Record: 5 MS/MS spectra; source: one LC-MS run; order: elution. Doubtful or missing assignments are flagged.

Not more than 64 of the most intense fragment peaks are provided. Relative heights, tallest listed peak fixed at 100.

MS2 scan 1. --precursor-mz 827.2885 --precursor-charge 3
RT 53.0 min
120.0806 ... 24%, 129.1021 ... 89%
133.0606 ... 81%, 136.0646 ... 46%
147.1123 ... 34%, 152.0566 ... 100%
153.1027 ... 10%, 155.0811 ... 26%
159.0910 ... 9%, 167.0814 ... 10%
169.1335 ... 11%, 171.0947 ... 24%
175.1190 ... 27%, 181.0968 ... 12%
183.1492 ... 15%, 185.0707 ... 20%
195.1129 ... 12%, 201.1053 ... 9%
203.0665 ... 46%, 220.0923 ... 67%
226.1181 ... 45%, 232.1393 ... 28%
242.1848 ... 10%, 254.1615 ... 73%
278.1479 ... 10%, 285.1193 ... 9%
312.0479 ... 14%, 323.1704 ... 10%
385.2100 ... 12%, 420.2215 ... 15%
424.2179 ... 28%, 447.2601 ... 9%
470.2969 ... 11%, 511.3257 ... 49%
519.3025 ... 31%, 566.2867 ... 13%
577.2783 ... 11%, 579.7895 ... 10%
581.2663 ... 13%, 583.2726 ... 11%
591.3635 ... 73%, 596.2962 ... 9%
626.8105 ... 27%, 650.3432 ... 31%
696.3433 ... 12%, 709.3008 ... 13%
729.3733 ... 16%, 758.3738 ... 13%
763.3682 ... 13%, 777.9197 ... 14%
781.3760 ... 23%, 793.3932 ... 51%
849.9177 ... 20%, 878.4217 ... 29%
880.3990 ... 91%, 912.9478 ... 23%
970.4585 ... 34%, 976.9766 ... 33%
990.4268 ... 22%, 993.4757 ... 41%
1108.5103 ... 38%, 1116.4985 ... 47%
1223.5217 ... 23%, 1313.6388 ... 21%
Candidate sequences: {"RPPPAMDDLDDDS(ph)DS(ph)ADDATSN": "50%", "RPPPAMDDLDDDS(ph)DSADDAT(ph)SN": "20%", "RPPPAMDDLDDDSDS(ph)ADDAT(ph)SN": "15%"}
Marked peaks for the first candidate:
120.0806 ... 24% = ?, 129.1021 ... 89% = ?
133.0606 ... 81% = y1, 136.0646 ... 46% = ?
147.1123 ... 34% = ?, 152.0566 ... 100% = ?
153.1027 ... 10% = ?, 155.0811 ... 26% = ?
159.0910 ... 9% = ?, 167.0814 ... 10% = ?
169.1335 ... 11% = ?, 171.0947 ... 24% = ?
175.1190 ... 27% = ?, 181.0968 ... 12% = ?
183.1492 ... 15% = ?, 185.0707 ... 20% = ?
195.1129 ... 12% = ?, 201.1053 ... 9% = ?
203.0665 ... 46% = y2-NH3, 220.0923 ... 67% = y2
226.1181 ... 45% = ?, 232.1393 ... 28% = ?
242.1848 ... 10% = ?, 254.1615 ... 73% = b2
278.1479 ... 10% = ?, 285.1193 ... 9% = ?
312.0479 ... 14% = ?, 323.1704 ... 10% = ?
385.2100 ... 12% = ?, 420.2215 ... 15% = ?
424.2179 ... 28% = ?, 447.2601 ... 9% = ?
470.2969 ... 11% = ?, 511.3257 ... 49% = ?
519.3025 ... 31% = b5, 566.2867 ... 13% = ?
577.2783 ... 11% = ?, 579.7895 ... 10% = ?
581.2663 ... 13% = ?, 583.2726 ... 11% = ?
591.3635 ... 73% = ?, 596.2962 ... 9% = ?
626.8105 ... 27% = ?, 650.3432 ... 31% = b6
696.3433 ... 12% = ?, 709.3008 ... 13% = ?
729.3733 ... 16% = ?, 758.3738 ... 13% = ?
763.3682 ... 13% = ?, 777.9197 ... 14% = ?
781.3760 ... 23% = ?, 793.3932 ... 51% = ?
849.9177 ... 20% = ?, 878.4217 ... 29% = ?
880.3990 ... 91% = b8, 912.9478 ... 23% = ?
970.4585 ... 34% = ?, 976.9766 ... 33% = ?
990.4268 ... 22% = ?, 993.4757 ... 41% = b9
1108.5103 ... 38% = b10, 1116.4985 ... 47% = ?
1223.5217 ... 23% = b11, 1313.6388 ... 21% = ?

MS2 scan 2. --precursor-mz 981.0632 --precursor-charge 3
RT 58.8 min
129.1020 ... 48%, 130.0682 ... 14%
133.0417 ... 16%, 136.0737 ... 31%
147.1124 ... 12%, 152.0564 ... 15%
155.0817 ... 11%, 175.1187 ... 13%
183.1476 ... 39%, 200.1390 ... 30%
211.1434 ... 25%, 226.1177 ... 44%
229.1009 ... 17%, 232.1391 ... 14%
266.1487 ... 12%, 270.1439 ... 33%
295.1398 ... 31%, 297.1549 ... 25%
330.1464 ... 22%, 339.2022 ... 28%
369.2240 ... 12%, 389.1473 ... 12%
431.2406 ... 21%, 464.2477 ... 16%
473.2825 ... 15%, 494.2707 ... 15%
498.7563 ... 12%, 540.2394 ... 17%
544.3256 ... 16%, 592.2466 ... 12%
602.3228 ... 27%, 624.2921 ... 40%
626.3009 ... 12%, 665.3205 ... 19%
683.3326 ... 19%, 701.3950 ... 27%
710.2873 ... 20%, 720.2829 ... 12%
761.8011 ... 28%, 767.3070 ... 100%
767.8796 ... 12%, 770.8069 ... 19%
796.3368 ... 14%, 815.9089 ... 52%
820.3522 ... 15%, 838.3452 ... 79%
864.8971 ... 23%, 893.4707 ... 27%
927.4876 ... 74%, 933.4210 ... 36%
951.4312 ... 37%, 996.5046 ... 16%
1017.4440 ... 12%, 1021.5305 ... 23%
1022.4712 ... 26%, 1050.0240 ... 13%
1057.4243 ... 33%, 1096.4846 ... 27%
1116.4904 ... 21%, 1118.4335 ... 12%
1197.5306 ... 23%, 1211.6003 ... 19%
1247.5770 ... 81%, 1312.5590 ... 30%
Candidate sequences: {"S(ph)SSSNLGADDGYMPMTPGAALAGSGSGSC(cam)R": "20%", "SSSS(ph)NLGADDGYMPMTPGAALAGSGSGSC(cam)R": "15%", "SSS(ph)SNLGADDGYMPMTPGAALAGSGSGSC(cam)R": "5%", "SS(ph)SSNLGADDGYMPMTPGAALAGSGSGSC(cam)R": "5%", "something else": "55%"}
Marked peaks for the first candidate:
129.1020 ... 48% = ?, 130.0682 ... 14% = ?
133.0417 ... 16% = imm(C(cam)), 136.0737 ... 31% = imm(Y)
147.1124 ... 12% = ?, 152.0564 ... 15% = ?
155.0817 ... 11% = ?, 175.1187 ... 13% = y1
183.1476 ... 39% = ?, 200.1390 ... 30% = ?
211.1434 ... 25% = ?, 226.1177 ... 44% = int(PGA)
229.1009 ... 17% = ?, 232.1391 ... 14% = ?
266.1487 ... 12% = ?, 270.1439 ... 33% = ?
295.1398 ... 31% = ?, 297.1549 ... 25% = int(PGAA)
330.1464 ... 22% = int(PMT), 339.2022 ... 28% = ?
369.2240 ... 12% = ?, 389.1473 ... 12% = ?
431.2406 ... 21% = ?, 464.2477 ... 16% = ?
473.2825 ... 15% = ?, 494.2707 ... 15% = ?
498.7563 ... 12% = ?, 540.2394 ... 17% = ?
544.3256 ... 16% = ?, 592.2466 ... 12% = ?
602.3228 ... 27% = ?, 624.2921 ... 40% = y14(2+)
626.3009 ... 12% = ?, 665.3205 ... 19% = ?
683.3326 ... 19% = ?, 701.3950 ... 27% = ?
710.2873 ... 20% = y7, 720.2829 ... 12% = ?
761.8011 ... 28% = ?, 767.3070 ... 100% = y8
767.8796 ... 12% = ?, 770.8069 ... 19% = ?
796.3368 ... 14% = ?, 815.9089 ... 52% = ?
820.3522 ... 15% = ?, 838.3452 ... 79% = y9
864.8971 ... 23% = ?, 893.4707 ... 27% = ?
927.4876 ... 74% = ?, 933.4210 ... 36% = y10-H2O
951.4312 ... 37% = y10, 996.5046 ... 16% = ?
1017.4440 ... 12% = ?, 1021.5305 ... 23% = ?
1022.4712 ... 26% = y11, 1050.0240 ... 13% = ?
1057.4243 ... 33% = ?, 1096.4846 ... 27% = ?
1116.4904 ... 21% = ?, 1118.4335 ... 12% = ?
1197.5306 ... 23% = ?, 1211.6003 ... 19% = ?
1247.5770 ... 81% = y14, 1312.5590 ... 30% = ?

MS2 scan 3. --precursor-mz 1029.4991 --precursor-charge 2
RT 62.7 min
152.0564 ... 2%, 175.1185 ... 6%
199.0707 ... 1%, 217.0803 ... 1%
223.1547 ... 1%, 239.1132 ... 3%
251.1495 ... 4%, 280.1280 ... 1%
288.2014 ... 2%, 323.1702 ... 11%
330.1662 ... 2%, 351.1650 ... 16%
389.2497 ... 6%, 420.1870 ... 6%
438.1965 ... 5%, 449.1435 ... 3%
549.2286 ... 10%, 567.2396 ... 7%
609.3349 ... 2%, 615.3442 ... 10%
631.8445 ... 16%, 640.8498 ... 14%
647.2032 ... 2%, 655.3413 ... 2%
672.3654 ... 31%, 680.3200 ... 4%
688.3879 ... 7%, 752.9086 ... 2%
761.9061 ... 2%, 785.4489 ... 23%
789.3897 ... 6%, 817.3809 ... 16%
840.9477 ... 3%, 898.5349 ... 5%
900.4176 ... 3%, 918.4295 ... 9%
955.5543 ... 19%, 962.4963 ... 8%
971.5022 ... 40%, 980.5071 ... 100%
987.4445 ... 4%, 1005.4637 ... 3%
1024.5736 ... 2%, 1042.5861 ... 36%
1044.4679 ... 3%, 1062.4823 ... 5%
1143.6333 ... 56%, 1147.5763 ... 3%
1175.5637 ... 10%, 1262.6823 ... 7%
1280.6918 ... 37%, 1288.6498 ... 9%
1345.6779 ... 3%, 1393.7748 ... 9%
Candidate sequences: {"(pyro)-QVS(ph)ASELHTSGILGPETLR": "98%"}
Mods: cyclisation to pyroglutamate on the N-terminus and phosphorylation on S3
Monoisotopic mass: 2056.9831 Da
Precursor error: +0.3 ppm
Marked peaks:
152.0564 ... 2% = ?, 175.1185 ... 6% = y1
199.0707 ... 1% = int(SE-H2O), 217.0803 ... 1% = int(SE)
223.1547 ... 1% = int(LH-CO), 239.1132 ... 3% = int(HT)
251.1495 ... 4% = int(LH), 280.1280 ... 1% = b3-H3PO4
288.2014 ... 2% = y2, 323.1702 ... 11% = ?
330.1662 ... 2% = int(SEL), 351.1650 ... 16% = b4-H3PO4
389.2497 ... 6% = y3, 420.1870 ... 6% = ?
438.1965 ... 5% = b5-H3PO4, 449.1435 ... 3% = b4
549.2286 ... 10% = ?, 567.2396 ... 7% = b6-H3PO4
609.3349 ... 2% = ?, 615.3442 ... 10% = y5
631.8445 ... 16% = y12-H2O(2+), 640.8498 ... 14% = y12(2+)
647.2032 ... 2% = b6-H2O, 655.3413 ... 2% = y6-NH3
672.3654 ... 31% = y6, 680.3200 ... 4% = b7-H3PO4
688.3879 ... 7% = y13-H2O(2+), 752.9086 ... 2% = y14-H2O(2+)
761.9061 ... 2% = y14(2+), 785.4489 ... 23% = y7
789.3897 ... 6% = ?, 817.3809 ... 16% = b8-H3PO4
840.9477 ... 3% = y16(2+), 898.5349 ... 5% = y8
900.4176 ... 3% = ?, 918.4295 ... 9% = b9-H3PO4
955.5543 ... 19% = y9, 962.4963 ... 8% = ?
971.5022 ... 40% = ?, 980.5071 ... 100% = precursor-H3PO4(2+)
987.4445 ... 4% = ?, 1005.4637 ... 3% = b10-H3PO4
1024.5736 ... 2% = y10-H2O, 1042.5861 ... 36% = y10
1044.4679 ... 3% = ?, 1062.4823 ... 5% = b11-H3PO4
1143.6333 ... 56% = y11, 1147.5763 ... 3% = ?
1175.5637 ... 10% = b12-H3PO4, 1262.6823 ... 7% = y12-H2O
1280.6918 ... 37% = y12, 1288.6498 ... 9% = b13-H3PO4
1345.6779 ... 3% = b14-H3PO4, 1393.7748 ... 9% = y13

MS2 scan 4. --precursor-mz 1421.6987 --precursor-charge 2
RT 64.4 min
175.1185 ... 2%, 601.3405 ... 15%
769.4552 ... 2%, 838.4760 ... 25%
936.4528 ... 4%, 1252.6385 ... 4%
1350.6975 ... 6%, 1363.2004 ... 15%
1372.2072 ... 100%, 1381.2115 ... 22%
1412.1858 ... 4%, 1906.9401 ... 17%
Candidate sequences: {"(ac)-ALVTVSRS(ph)PPGSGASTPVGPWDQAVQR": "60%", "something else": "40%"}
Marked peaks:
175.1185 ... 2% = y1, 601.3405 ... 15% = y5
769.4552 ... 2% = b7, 838.4760 ... 25% = b8-H3PO4
936.4528 ... 4% = b8, 1252.6385 ... 4% = y11
1350.6975 ... 6% = ?, 1363.2004 ... 15% = ?
1372.2072 ... 100% = ?, 1381.2115 ... 22% = ?
1412.1858 ... 4% = ?, 1906.9401 ... 17% = y19

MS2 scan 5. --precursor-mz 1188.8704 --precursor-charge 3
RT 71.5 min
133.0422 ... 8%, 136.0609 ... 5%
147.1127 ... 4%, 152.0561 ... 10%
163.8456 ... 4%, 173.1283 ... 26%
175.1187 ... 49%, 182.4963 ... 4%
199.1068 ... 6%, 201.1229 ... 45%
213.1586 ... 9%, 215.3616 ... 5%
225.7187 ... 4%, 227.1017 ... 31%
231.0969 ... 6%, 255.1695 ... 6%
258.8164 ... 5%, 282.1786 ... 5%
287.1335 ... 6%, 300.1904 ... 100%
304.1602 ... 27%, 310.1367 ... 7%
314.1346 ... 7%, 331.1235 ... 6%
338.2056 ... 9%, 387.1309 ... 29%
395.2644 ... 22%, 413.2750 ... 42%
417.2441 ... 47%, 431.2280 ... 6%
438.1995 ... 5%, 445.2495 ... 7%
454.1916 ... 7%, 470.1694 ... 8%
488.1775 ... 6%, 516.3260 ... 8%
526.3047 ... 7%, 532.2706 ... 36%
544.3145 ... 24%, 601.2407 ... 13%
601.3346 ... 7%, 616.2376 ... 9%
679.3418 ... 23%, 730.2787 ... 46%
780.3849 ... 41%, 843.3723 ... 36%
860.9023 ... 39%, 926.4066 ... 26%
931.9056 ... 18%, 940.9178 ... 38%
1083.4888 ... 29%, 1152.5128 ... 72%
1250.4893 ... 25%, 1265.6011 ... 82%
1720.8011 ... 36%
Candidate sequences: {"SLVLMPESSAEEITVC(cam)PETQLS(ph)SSETFDLER": "95%"}
Mods: carbamidomethylation on C16 and phosphorylation on S22
Monoisotopic mass: 3563.5936 Da
Precursor error: -1.2 ppm
Marked peaks:
133.0422 ... 8% = imm(C(cam)), 136.0609 ... 5% = ?
147.1127 ... 4% = ?, 152.0561 ... 10% = ?
163.8456 ... 4% = ?, 173.1283 ... 26% = a2
175.1187 ... 49% = y1, 182.4963 ... 4% = ?
199.1068 ... 6% = int(PE-CO), 201.1229 ... 45% = b2
213.1586 ... 9% = int(LV), 215.3616 ... 5% = ?
225.7187 ... 4% = ?, 227.1017 ... 31% = int(PE)
231.0969 ... 6% = int(ET), 255.1695 ... 6% = ?
258.8164 ... 5% = ?, 282.1786 ... 5% = b3-H2O
287.1335 ... 6% = y2-NH3, 300.1904 ... 100% = b3
304.1602 ... 27% = y2, 310.1367 ... 7% = ?
314.1346 ... 7% = int(PES), 331.1235 ... 6% = ?
338.2056 ... 9% = ?, 387.1309 ... 29% = int(C(cam)PE)
395.2644 ... 22% = b4-H2O, 413.2750 ... 42% = b4
417.2441 ... 47% = y3, 431.2280 ... 6% = ?
438.1995 ... 5% = ?, 445.2495 ... 7% = ?
454.1916 ... 7% = ?, 470.1694 ... 8% = ?
488.1775 ... 6% = int(C(cam)PET), 516.3260 ... 8% = ?
526.3047 ... 7% = b5-H2O, 532.2706 ... 36% = y4
544.3145 ... 24% = b5, 601.2407 ... 13% = int(PESSAE)
601.3346 ... 7% = ?, 616.2376 ... 9% = ?
679.3418 ... 23% = y5, 730.2787 ... 46% = ?
780.3849 ... 41% = y6, 843.3723 ... 36% = ?
860.9023 ... 39% = y15-H3PO4(2+), 926.4066 ... 26% = ?
931.9056 ... 18% = ?, 940.9178 ... 38% = y16-H3PO4(2+)
1083.4888 ... 29% = y9, 1152.5128 ... 72% = y10-H3PO4
1250.4893 ... 25% = y10, 1265.6011 ... 82% = y11-H3PO4
1720.8011 ... 36% = y15-H3PO4

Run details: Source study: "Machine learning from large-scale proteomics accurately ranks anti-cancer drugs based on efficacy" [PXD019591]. Species: Homo sapiens. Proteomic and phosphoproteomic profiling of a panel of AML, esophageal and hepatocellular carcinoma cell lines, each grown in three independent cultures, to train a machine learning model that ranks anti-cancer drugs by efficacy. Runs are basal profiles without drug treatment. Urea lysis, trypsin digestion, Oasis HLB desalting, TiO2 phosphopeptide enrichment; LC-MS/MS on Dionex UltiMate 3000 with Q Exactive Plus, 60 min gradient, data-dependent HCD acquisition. Experimental condition: material: cancer cell line. Digestion of the proteins employed trypsin. Acquisition was done on Q Exactive Plus.